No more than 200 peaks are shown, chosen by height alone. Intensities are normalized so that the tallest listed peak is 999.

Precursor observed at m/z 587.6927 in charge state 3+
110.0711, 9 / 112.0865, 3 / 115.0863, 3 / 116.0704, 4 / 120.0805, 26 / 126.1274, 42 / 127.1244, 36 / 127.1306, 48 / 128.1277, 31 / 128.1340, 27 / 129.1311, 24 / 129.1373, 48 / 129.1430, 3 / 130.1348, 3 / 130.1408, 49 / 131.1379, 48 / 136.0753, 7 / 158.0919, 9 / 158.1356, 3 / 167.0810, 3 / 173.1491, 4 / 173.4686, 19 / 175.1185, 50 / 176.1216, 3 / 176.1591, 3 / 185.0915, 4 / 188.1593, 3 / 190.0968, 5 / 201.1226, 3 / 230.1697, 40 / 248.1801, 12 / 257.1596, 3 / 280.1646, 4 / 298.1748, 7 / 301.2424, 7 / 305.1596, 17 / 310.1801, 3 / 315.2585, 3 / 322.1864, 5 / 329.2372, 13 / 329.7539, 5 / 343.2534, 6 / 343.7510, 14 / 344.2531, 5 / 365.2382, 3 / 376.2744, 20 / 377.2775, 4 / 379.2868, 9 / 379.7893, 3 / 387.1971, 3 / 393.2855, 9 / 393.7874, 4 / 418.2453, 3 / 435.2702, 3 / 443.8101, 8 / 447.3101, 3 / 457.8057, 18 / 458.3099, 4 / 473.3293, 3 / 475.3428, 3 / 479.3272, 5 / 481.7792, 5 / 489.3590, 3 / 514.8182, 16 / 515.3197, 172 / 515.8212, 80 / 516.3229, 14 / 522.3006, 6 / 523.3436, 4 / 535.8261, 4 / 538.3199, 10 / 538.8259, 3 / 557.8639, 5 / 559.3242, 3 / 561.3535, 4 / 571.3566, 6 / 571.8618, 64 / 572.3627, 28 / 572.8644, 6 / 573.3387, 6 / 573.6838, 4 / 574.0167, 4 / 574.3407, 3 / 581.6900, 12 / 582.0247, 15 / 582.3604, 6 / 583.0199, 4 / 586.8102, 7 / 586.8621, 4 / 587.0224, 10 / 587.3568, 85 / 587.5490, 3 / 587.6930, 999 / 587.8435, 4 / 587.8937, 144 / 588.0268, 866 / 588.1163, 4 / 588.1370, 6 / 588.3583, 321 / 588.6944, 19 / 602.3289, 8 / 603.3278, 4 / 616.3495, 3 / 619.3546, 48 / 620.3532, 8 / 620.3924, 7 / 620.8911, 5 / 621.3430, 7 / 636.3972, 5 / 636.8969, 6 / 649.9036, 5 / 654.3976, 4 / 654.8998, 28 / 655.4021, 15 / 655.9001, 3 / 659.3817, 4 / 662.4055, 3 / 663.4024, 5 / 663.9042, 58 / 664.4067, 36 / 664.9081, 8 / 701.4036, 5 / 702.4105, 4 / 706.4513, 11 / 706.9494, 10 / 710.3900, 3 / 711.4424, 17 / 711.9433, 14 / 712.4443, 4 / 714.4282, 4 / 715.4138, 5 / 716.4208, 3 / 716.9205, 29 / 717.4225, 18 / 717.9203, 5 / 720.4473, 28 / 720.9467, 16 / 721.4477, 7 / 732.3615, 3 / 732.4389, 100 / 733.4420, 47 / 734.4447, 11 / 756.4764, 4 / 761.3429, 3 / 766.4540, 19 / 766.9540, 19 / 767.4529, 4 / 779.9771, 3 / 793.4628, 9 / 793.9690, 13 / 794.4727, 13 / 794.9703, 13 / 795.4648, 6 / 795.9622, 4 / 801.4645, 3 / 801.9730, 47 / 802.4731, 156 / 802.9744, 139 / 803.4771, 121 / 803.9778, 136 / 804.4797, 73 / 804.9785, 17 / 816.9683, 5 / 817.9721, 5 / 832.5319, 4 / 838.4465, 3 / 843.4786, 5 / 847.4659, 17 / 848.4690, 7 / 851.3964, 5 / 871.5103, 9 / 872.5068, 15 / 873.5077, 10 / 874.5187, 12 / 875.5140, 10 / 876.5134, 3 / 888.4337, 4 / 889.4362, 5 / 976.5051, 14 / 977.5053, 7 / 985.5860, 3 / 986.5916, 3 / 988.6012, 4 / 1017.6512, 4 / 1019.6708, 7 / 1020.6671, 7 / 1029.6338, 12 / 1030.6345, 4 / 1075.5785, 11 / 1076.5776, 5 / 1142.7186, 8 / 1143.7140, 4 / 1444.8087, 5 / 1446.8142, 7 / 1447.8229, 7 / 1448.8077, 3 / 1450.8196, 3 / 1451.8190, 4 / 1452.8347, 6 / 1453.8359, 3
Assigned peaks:
y1	175.12
y2	322.19
y3	435.27
y4	522.30
y5	619.35
y5(2+)	310.18
y6	732.44
y7	847.47
y8	976.51
y9	1075.58
y10(2+)	716.92
b1	329.24
b2(2+)	343.75
b3(2+)	393.29
b4(2+)	457.81
b5	1029.63
b5(2+)	515.32
b6	1142.72
b6(2+)	571.86
b7(2+)	620.39
b8(2+)	663.90
b9(2+)	720.45
y1-NH3	158.09
y2-NH3	305.16
y3-NH3	418.25
y5-NH3	602.33
y6-H2O	714.43
y6-NH3	715.41
b8-H2O(2+)	654.90
b9-H2O(2+)	711.44
a1	301.24
p-H2O(3+)	581.69
p(3+)	587.69
int. PS-H2O	167.08
int. PS	185.09
int. SL	201.12
int. IPS-H2O	280.16
int. IPS	298.17
int. K[+229.1629]VED	701.40
imm. R-NH3	112.09
imm. F	120.08
cleaved tag	230.17
reporter ion	126.13
reporter ion	127.12
reporter ion	127.13
reporter ion	128.13
reporter ion	128.13
reporter ion	129.13
reporter ion	129.14
reporter ion	129.14
reporter ion	130.13
reporter ion	130.14
reporter ion	131.14
y1 13C	176.12
b2(2+) 13C	344.25
b3(2+) 13C	393.79
b4(2+) 13C	458.31
b5(2+) 13C	515.82
b5(2+) 13C2	516.32
b6(2+) 13C	572.36
b6(2+) 13C2	572.86
p-H2O(3+) 13C	582.02
p-H2O(3+) 13C2	582.36
p(3+) 13C	588.03
p(3+) 13C2	588.36
p(3+) 13C3	588.69
y5-NH3 13C	603.33
y5 13C	620.35
b7(2+) 13C	620.89
b8-H2O(2+) 13C	655.40
b8-H2O(2+) 13C2	655.90
b8(2+) 13C	664.41
b8(2+) 13C2	664.91
int. K[+229.1629]VED 13C	702.41
b9-H2O(2+) 13C	711.94
b9-H2O(2+) 13C2	712.44
y6-NH3 13C	716.42
y10(2+) 13C	717.42
y10(2+) 13C2	717.92
b9(2+) 13C	720.95
b9(2+) 13C2	721.45
y6 13C	733.44
y6 13C2	734.44
y7 13C	848.47
y8 13C	977.51
b5 13C	1030.63
y9 13C	1076.58
b6 13C	1143.71
Proposed peptide: [+229.1629]-VK[+229.1629]VEDIPSLFR
Confidence: very strong
Mods: a TMT 6/10/11-plex tag on the N-terminus and a TMT 6/10/11-plex tag on K2
Formula: C76[13C]8H139N17[15N]2O21
Calculated mass: 1760.0602 Da
Precursor error: -2.2 ppm
Bond coverage: 10 of 10
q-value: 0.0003
Taxon: Chaetomium thermophilum

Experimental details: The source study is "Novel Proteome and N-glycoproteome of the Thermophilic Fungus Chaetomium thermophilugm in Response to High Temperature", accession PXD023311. Sample origin: Thermochaetoides thermophila. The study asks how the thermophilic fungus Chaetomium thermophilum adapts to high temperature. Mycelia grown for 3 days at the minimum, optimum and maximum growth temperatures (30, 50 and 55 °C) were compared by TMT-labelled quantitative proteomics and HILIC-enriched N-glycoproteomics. Sample details: strain: CGMCC 3.17990; material: mycelium; medium: CCM medium; time: 3 days growth; temperature: 30, 50 and 55 °C mixed in one TMT set; fraction: 1. Digested with trypsin. MS instrument: Q Exactive Plus | fragmentation: HCD.